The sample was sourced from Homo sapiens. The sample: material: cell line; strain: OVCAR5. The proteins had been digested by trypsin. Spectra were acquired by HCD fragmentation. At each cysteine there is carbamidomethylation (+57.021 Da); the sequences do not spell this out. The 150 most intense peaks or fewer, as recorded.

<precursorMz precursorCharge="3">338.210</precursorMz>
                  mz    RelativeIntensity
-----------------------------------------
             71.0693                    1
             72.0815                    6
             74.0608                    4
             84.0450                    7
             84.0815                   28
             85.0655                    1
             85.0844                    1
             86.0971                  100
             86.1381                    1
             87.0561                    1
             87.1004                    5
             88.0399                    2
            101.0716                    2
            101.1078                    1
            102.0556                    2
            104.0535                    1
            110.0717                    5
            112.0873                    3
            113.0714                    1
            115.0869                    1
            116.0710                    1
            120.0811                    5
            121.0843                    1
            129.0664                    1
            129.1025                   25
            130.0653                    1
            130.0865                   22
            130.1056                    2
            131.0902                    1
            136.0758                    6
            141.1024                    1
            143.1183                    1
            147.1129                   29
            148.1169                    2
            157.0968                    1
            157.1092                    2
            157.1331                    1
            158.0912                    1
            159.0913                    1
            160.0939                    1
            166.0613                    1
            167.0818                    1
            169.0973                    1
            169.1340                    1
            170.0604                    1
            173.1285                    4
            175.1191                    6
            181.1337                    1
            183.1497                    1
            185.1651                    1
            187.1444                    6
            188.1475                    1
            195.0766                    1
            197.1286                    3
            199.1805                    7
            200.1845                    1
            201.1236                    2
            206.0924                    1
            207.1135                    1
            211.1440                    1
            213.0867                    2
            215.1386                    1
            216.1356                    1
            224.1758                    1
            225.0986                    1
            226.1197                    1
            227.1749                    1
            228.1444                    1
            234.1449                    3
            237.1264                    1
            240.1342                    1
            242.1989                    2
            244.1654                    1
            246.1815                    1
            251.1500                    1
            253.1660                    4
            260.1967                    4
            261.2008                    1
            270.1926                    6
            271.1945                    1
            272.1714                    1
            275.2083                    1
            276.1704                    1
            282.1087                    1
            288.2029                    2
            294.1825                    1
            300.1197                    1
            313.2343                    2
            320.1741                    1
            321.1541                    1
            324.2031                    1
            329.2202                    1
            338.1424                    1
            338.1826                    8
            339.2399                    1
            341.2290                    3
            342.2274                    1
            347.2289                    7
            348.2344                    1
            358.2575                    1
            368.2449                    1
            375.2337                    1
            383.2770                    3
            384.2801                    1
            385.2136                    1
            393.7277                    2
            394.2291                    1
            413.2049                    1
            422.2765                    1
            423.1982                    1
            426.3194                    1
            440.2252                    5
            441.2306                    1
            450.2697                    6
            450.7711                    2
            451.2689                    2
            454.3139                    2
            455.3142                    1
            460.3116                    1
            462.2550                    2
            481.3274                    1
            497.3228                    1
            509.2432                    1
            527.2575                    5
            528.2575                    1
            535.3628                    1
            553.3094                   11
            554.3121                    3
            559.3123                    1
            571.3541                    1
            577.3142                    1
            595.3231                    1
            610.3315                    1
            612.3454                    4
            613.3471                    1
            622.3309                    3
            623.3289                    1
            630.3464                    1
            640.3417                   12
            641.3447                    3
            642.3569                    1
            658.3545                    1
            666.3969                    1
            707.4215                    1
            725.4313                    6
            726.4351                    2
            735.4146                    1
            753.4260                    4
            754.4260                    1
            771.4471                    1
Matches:
1) LIRAPDSLK (confidence 0.99)
Mods: none
Molecular formula: C45H81N13O13
Calculated mass: 1011.6077 Da
Cleavages seen: 8 of 8
Source protein: Ephrin type-A receptor 2 (EPHA2, P29317)
Species: Homo sapiens
Measured neutral mass: 1011.608 Da
Explained peaks:
74.0608  y(1)++
84.0815  Imm-K-NH3
85.0844  Imm-K-NH3 isotope
86.0971  Imm-L/I
87.1004  Imm-L/I isotope
88.0399  Imm-D
101.1078  Imm-K
112.0873  Imm-R-NH3
129.1025  y(1)-H2O
130.0865  y(1)-NH3
130.1056  y(1)-H2O isotope
131.0902  y(1)-NH3 isotope
141.1024  int. AP-CO
147.1129  y(1)
148.1169  y(1) isotope
169.0973  int. AP
173.1285  int. SL-CO
199.1805  a(2)
200.1845  a(2) isotope
201.1236  int. SL
213.0867  int. PD
227.1749  b(2)
228.1444  int. RA
242.1989  int. IR-CO
260.1967  y(2)
261.2008  y(2) isotope
270.1926  int. IR
271.1945  int. IR isotope
282.1087  int. PDS-H2O
300.1197  int. PDS
329.2202  y(3)-H2O
341.2290  int. IRA
347.2289  y(3)
348.2344  y(3) isotope
383.2770  b(3)
384.2801  b(3) isotope
385.2136  y(7)-NH3++
393.7277  y(7)++
394.2291  y(7)++ isotope
413.2049  int. PDSL
426.3194  a(4)
440.2252  int. RAPD
441.2306  int. RAPD isotope
450.2697  y(8)++
450.7711  y(8)++ isotope
451.2689  y(8)++ 2nd isotope
454.3139  b(4)
455.3142  b(4) isotope
462.2550  y(4)
559.3123  y(5)
630.3464  y(6)
666.3969  b(6)
725.4313  a(7)
726.4351  a(7) isotope
735.4146  b(7)-H2O
753.4260  b(7)
754.4260  b(7) isotope